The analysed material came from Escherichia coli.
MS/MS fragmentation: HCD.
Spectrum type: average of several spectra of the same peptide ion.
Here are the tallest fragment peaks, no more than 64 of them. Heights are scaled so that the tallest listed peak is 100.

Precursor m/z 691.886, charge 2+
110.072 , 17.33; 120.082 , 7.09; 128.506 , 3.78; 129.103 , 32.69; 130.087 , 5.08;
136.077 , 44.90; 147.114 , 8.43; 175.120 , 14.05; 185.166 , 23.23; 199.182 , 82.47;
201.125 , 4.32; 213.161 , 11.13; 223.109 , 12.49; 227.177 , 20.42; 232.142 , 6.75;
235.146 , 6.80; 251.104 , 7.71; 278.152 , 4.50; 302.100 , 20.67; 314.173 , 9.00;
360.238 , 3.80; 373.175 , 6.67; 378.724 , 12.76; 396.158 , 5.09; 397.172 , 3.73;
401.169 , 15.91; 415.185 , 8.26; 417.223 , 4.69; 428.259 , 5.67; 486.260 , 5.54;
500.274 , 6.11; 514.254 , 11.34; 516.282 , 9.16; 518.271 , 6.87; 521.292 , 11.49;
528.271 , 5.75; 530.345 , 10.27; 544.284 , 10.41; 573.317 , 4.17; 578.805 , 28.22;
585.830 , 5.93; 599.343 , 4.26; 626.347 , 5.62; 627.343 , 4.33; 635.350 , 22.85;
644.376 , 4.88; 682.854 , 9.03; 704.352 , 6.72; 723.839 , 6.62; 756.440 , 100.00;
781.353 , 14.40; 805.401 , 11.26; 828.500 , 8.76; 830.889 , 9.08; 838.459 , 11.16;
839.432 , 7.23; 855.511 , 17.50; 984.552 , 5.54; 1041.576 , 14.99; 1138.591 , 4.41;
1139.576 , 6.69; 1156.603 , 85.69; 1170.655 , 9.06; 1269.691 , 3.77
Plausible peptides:
1. IIN[+0.9840]GEVPEGLKGR (0.99)
Elemental formula: C60H103N17O20
Species: Escherichia coli
Fragment annotation:
110.072 , 17.33 (unassigned); 120.082 , 7.09 (unassigned); 128.506 , 3.78 (unassigned); 129.103 , 32.69 (unassigned); 130.087 , 5.08 (unassigned);
136.077 , 44.90 (unassigned); 147.114 , 8.43 (unassigned); 175.120 , 14.05 (y1); 185.166 , 23.23 (unassigned); 199.182 , 82.47 (a2);
201.125 , 4.32 (unassigned); 213.161 , 11.13 (unassigned); 223.109 , 12.49 (unassigned); 227.177 , 20.42 (b2); 232.142 , 6.75 (y2);
235.146 , 6.80 (unassigned); 251.104 , 7.71 (unassigned); 278.152 , 4.50 (unassigned); 302.100 , 20.67 (int. N[+0.9840]GE); 314.173 , 9.00 (unassigned);
360.238 , 3.80 (y3); 373.175 , 6.67 (unassigned); 378.724 , 12.76 (y7^2); 396.158 , 5.09 (unassigned); 397.172 , 3.73 (unassigned);
401.169 , 15.91 (int. N[+0.9840]GEV); 415.185 , 8.26 (int. IN[+0.9840]GE); 417.223 , 4.69 (unassigned); 428.259 , 5.67 (y8^2); 486.260 , 5.54 (unassigned);
500.274 , 6.11 (a5); 514.254 , 11.34 (unassigned); 516.282 , 9.16 (unassigned); 518.271 , 6.87 (unassigned); 521.292 , 11.49 (y10^2);
528.271 , 5.75 (b5); 530.345 , 10.27 (y5); 544.284 , 10.41 (unassigned); 573.317 , 4.17 (unassigned); 578.805 , 28.22 (y11^2);
585.830 , 5.93 (unassigned); 599.343 , 4.26 (a6); 626.347 , 5.62 (y12-H2O^2); 627.343 , 4.33 (b6); 635.350 , 22.85 (y12^2);
644.376 , 4.88 (unassigned); 682.854 , 9.03 (unassigned); 704.352 , 6.72 (unassigned); 723.839 , 6.62 (unassigned); 756.440 , 100.00 (y7);
781.353 , 14.40 (unassigned); 805.401 , 11.26 (unassigned); 828.500 , 8.76 (unassigned); 830.889 , 9.08 (unassigned); 838.459 , 11.16 (unassigned);
839.432 , 7.23 (unassigned); 855.511 , 17.50 (y8); 984.552 , 5.54 (y9); 1041.576 , 14.99 (y10); 1138.591 , 4.41 (y11-H2O);
1139.576 , 6.69 (y11-NH3); 1156.603 , 85.69 (y11); 1170.655 , 9.06 (unassigned); 1269.691 , 3.77 (y12)